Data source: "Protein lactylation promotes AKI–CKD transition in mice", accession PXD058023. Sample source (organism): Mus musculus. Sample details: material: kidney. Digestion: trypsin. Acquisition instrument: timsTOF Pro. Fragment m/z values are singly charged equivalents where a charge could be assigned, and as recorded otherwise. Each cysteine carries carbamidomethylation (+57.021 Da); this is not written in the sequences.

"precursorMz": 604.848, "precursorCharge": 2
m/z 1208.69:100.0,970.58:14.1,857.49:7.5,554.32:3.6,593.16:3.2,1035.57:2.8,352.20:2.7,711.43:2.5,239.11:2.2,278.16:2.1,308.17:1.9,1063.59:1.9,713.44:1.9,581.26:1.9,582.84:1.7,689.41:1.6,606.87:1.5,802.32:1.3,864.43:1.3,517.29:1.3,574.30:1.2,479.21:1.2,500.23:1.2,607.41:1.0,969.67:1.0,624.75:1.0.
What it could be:
- THIFK[hydroxyisobutyryl]IHAR (30%)
- anything else (70%)
Observed mass: 1207.681 Da
Fragment annotation: 1208.69 prec; 970.58 y7; 857.49 y6; 554.32 y8^2+; 352.20 b3; 239.11 b2